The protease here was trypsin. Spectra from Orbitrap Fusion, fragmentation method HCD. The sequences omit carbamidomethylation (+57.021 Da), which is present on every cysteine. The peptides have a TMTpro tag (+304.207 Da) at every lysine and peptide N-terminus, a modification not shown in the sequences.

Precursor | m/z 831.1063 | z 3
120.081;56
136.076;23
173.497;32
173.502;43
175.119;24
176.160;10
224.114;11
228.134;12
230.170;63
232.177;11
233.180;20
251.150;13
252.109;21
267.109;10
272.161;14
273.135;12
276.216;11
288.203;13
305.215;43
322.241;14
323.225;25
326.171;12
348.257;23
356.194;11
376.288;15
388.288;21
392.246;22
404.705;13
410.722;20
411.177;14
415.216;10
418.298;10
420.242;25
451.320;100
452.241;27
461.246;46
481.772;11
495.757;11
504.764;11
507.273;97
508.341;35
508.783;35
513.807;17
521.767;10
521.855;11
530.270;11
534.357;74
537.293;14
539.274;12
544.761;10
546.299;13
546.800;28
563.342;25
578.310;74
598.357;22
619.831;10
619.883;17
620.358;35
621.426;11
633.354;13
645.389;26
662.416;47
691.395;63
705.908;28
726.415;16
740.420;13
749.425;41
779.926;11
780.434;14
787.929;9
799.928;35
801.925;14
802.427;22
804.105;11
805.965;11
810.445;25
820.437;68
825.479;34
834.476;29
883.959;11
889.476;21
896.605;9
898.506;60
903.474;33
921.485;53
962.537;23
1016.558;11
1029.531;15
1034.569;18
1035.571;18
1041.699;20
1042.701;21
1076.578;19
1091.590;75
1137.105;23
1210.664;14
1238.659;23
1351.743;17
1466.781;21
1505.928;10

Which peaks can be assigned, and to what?
451.320 is y1 | 598.357 is y2 | 726.415 is y3 | 889.476 is y4 | 392.246 is b1 | 507.273 is b2 | 578.310 is b3 | 691.395 is b4 | 820.437 is b5 | 921.485 is b6 | 1034.569 is b7 | 1091.590 is b8 | 1238.659 is b9 | 1351.743 is b10 | 801.925 is b12^2 | 534.357 is y2-CH4SO | 662.416 is y3-CH4SO | 825.479 is y4-CH4SO | 962.537 is y5-CH4SO | 1076.578 is y6-CH4SO | 802.427 is b5-H2O | 903.474 is b6-H2O | 1016.558 is b7-H2O | 1210.664 is a9 | 272.161 is int TLG | 415.216 is int ALET | 120.081 is F immonium | 136.076 is Y immonium | 305.215 is whole tag | 1035.571 is b7 isotope

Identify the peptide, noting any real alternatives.
SDALETLGFLNHYQM(+15.99)K
Conf.: 0.99

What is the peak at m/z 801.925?
The peak at m/z 801.925 comes from b12^2, that is, the first 12 residues (SDALETLGFLNH), charge 2+.

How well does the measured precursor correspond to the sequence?
Calculated m/z: 831.1097; error: -4.1 ppm.

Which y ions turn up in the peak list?
y1, y2, y3 and y4.

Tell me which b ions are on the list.
b1, b2, b3, b4, b5, b6, b7, b8, b9, b10 and b12.